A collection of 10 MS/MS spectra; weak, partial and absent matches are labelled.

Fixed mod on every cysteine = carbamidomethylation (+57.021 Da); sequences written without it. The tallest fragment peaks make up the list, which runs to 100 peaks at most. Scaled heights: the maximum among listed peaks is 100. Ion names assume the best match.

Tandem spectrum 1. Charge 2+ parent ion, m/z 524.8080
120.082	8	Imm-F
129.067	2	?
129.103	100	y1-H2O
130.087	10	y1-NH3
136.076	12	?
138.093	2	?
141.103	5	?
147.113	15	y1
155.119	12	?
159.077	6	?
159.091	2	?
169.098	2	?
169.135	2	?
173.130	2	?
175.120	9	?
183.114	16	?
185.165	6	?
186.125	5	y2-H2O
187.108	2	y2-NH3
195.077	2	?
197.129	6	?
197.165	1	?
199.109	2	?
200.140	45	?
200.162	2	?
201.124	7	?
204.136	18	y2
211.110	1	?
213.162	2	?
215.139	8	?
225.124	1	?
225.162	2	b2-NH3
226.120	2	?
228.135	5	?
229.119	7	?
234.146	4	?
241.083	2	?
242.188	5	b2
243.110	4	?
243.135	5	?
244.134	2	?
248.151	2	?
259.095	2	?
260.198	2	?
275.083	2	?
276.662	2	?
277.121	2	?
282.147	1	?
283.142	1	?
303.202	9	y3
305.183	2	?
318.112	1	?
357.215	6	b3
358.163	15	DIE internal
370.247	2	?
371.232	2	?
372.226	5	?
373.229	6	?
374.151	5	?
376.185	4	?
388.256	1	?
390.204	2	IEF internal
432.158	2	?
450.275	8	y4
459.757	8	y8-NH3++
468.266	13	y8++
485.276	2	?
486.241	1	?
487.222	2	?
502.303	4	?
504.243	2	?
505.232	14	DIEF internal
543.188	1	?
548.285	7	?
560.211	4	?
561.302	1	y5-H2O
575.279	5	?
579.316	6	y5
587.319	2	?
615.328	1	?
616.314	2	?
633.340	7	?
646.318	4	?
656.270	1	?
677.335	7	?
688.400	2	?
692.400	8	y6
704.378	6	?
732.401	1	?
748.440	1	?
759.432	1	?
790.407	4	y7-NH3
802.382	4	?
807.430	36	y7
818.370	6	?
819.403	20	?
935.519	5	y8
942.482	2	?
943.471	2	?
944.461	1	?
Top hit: LKDIEFVGK (near certain, 99%)
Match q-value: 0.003 | Order not fixed by the main ion series: none

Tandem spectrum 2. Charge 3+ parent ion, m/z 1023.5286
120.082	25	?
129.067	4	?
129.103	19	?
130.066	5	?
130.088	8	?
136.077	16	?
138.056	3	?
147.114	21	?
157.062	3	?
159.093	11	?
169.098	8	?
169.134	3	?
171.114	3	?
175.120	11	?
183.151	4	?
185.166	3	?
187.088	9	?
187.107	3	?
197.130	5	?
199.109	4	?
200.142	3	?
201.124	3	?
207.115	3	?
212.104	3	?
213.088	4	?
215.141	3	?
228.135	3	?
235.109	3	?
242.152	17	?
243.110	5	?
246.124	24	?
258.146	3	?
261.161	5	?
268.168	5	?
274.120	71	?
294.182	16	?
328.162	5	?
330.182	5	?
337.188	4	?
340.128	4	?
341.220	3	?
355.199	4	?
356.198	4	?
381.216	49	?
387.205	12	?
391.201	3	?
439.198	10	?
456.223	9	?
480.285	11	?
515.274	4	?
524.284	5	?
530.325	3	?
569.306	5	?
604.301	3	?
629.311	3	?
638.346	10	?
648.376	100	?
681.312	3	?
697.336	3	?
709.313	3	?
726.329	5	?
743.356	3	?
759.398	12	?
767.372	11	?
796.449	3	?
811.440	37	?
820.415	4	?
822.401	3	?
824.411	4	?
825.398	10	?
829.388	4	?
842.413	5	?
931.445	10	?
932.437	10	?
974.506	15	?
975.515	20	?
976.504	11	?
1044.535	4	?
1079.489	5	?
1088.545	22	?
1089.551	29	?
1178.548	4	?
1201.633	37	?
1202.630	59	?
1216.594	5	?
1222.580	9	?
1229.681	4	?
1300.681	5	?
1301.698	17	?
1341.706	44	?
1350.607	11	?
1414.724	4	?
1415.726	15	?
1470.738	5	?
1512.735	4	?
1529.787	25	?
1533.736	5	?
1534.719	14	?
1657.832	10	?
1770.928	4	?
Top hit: unassigned

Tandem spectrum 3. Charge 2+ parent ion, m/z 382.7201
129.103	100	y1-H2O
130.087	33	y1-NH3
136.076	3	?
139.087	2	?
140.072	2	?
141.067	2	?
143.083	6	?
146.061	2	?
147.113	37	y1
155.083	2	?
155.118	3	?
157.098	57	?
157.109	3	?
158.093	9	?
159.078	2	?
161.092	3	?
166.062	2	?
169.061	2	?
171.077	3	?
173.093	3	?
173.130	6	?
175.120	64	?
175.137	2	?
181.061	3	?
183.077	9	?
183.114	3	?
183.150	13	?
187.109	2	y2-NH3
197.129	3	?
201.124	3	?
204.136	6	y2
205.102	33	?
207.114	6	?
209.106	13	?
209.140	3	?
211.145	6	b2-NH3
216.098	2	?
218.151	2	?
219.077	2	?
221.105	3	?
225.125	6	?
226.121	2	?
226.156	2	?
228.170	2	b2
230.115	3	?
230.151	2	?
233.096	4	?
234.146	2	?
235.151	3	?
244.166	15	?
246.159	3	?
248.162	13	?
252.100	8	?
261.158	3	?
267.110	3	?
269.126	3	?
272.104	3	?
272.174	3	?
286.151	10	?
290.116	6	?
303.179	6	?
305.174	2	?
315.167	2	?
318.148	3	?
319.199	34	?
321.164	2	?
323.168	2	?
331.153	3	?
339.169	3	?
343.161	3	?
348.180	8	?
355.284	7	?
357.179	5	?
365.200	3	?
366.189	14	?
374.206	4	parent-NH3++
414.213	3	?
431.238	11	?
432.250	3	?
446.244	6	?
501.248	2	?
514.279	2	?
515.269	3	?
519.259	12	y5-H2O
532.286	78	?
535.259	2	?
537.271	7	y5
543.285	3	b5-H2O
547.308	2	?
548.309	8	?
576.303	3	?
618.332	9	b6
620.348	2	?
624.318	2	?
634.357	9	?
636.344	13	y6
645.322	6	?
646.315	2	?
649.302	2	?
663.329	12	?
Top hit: KVFADGK (long shot, 15%) or VKFEGGK (long shot, 10%)
Another sequence also explains some of the peaks.

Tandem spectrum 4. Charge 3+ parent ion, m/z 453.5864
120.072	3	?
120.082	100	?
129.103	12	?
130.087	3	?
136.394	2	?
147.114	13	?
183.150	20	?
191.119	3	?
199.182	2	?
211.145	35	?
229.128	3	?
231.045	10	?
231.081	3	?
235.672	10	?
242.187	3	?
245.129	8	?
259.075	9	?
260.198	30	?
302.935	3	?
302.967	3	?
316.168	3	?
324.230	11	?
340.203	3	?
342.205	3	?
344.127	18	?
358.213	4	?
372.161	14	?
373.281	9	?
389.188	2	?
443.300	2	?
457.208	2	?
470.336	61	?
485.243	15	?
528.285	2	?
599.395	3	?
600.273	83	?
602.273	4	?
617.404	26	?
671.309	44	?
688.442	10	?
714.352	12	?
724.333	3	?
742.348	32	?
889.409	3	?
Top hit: unknown

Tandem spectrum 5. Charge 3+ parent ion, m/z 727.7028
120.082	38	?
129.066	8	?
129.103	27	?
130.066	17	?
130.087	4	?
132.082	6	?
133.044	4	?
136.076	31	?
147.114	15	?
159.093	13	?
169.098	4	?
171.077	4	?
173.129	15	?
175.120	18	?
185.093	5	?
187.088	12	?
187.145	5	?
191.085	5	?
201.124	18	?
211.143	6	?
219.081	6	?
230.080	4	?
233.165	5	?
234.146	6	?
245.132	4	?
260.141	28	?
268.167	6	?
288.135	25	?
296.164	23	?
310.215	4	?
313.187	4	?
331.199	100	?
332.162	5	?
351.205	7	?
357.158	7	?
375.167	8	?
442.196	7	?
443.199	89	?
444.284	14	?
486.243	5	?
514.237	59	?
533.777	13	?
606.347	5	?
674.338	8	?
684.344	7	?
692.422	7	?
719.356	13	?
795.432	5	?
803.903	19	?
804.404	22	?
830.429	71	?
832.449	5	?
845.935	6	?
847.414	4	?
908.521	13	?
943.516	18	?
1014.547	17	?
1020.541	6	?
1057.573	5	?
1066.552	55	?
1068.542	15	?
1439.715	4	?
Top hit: unassigned

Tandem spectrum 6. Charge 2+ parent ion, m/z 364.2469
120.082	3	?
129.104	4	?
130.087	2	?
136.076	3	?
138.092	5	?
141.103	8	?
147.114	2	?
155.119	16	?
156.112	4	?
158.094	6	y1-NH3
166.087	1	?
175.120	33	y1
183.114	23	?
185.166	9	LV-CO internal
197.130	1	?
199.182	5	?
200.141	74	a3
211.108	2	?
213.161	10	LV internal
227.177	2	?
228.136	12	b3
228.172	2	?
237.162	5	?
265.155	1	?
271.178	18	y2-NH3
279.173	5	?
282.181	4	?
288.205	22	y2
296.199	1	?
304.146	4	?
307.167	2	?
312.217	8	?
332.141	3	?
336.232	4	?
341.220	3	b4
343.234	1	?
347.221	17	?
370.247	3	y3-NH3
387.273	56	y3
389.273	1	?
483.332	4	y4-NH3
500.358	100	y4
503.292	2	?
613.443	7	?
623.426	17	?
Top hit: LGGLVLR (long shot, 20%) or IGGLVLR (long shot, 20%)
The I/L forms fit the peaks equally well.

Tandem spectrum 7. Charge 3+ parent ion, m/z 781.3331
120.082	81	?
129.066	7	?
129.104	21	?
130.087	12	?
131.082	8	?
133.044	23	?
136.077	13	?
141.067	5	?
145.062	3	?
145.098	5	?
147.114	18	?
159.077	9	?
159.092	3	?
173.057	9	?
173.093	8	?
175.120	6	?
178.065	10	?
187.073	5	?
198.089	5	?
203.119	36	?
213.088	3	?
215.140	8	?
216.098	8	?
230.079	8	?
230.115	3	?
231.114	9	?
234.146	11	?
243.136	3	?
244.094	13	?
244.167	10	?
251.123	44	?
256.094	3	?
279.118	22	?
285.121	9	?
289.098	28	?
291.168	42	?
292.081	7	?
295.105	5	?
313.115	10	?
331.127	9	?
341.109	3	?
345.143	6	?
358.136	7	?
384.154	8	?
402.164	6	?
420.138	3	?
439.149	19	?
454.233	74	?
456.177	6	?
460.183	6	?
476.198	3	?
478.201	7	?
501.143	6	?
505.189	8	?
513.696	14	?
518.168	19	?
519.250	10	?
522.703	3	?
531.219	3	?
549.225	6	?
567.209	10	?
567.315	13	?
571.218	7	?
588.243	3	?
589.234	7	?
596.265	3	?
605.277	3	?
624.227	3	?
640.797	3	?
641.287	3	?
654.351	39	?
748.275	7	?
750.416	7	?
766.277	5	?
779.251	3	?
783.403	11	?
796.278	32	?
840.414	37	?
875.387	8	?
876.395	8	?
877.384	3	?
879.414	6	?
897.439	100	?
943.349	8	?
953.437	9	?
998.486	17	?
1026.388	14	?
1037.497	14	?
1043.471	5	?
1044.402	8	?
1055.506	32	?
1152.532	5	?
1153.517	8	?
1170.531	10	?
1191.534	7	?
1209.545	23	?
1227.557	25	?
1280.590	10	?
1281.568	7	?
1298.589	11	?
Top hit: unidentified

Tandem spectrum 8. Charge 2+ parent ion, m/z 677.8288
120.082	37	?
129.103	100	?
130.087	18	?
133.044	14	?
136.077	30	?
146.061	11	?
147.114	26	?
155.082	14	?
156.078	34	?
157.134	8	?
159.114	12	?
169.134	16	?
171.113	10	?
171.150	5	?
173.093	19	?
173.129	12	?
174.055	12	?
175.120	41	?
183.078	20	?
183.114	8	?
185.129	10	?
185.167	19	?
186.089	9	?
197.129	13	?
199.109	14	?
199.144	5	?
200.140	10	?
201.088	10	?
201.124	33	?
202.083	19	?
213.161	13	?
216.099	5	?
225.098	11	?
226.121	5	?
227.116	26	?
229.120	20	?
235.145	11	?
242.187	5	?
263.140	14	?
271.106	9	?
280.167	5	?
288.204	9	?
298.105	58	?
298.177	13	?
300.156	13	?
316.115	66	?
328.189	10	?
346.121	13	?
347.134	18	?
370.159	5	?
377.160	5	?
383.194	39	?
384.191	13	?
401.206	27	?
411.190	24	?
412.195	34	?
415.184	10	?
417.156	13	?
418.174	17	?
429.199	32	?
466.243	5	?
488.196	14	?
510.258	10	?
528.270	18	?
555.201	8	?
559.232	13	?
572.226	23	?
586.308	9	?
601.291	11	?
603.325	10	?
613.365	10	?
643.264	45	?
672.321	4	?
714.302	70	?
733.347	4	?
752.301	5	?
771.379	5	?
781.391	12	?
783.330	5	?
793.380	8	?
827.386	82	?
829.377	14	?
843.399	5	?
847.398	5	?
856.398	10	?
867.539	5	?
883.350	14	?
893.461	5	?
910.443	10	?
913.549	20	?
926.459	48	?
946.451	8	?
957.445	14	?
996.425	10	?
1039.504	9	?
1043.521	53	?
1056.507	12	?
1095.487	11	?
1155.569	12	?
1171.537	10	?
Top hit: no confident match

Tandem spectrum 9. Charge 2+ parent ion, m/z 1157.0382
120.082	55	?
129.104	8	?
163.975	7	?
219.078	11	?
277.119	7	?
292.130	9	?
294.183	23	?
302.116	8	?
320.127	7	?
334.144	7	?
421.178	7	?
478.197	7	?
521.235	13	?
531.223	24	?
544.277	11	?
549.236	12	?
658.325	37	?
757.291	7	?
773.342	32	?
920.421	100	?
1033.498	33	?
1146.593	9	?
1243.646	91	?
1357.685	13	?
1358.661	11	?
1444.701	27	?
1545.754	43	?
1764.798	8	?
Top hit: no reliable match

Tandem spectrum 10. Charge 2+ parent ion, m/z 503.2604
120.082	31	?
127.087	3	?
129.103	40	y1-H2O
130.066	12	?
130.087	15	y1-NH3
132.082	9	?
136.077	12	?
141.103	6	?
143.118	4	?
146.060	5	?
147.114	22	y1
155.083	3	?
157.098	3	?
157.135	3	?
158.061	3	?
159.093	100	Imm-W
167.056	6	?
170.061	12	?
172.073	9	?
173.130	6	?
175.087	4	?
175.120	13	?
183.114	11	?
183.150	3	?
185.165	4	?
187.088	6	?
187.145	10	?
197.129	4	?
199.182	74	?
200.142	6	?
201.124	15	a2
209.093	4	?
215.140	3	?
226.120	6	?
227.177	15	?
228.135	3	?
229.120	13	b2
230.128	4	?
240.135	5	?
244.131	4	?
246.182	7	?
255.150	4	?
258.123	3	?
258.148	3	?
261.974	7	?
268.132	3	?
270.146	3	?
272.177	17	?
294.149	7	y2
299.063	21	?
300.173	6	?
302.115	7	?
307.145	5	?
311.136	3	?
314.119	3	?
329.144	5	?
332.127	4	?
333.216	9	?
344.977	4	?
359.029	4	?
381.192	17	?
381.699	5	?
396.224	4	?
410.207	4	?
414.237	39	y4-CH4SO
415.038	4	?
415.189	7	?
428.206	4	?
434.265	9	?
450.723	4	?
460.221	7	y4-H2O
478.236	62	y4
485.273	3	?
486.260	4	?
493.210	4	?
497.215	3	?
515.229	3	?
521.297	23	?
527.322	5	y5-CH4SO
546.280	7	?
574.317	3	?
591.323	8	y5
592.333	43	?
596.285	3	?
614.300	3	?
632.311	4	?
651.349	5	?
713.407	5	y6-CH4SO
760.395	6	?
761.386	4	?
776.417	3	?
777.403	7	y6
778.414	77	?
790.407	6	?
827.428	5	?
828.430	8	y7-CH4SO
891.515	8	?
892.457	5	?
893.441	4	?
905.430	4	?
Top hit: IDWIPSM[Oxidation]K (likely, 75%)

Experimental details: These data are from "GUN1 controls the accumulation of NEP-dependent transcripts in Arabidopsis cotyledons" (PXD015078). Species sampled: Arabidopsis thaliana. Soluble protein extracts from 6-day-old seedlings grown on plates with or without the plastid translation inhibitor lincomycin were analysed by DDA proteomics to find chloroplast transit peptide fragments. Wild type and gun1 mutants were compared; the runs here are wild type (Col-0) only. The peptides come from proteins digested with trypsin. Spectra from Q Exactive.